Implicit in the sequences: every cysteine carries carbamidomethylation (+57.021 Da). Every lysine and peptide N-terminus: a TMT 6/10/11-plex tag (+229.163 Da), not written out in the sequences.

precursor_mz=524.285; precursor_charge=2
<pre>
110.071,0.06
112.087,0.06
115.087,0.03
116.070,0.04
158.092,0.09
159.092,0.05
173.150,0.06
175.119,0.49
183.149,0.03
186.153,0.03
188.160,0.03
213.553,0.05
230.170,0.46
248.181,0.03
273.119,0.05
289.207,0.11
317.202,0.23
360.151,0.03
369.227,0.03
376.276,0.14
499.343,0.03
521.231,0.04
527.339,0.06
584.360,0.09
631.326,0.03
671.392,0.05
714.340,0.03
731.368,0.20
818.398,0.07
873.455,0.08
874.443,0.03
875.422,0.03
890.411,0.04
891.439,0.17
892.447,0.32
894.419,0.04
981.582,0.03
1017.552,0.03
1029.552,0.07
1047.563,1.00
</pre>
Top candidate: SPLGSSDR [0.98]
PTMs: only the fixed ones
Molecular formula: C40[13C]4H75N12[15N]O16
Intensity explained: 68%
Protein: Aldo-keto reductase family 1 member A1 (AKR1A1, P14550)
Protein's organism: Homo sapiens
Residues whose order the peaks leave open: P2-L3, S6-D7
Fragment annotation:
1047.56  precursor
175.12  y1
230.17  whole tag
317.20  b1
731.37  y7
289.21  a1
158.09  y1-NH3
584.36  b4
873.46  b7
112.09  immonium R-NH3
527.34  b3
273.12  y2-NH3
671.39  b5
521.23  y5
499.34  a3
714.34  y7-NH3
360.15  y3-NH3

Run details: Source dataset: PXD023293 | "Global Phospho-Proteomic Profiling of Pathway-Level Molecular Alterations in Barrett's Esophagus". Source organism: Homo sapiens. Recorded for this sample: material: esophageal biopsy; multiplexed: Barrett's esophagus, paired adjacent normal and non-Barrett's control biopsies. For digestion, trypsin was used. Data were collected on Q Exactive HF-X. These are deconvoluted peaks, so an ion of higher charge, the precursor included, can appear at its 1+ m/z.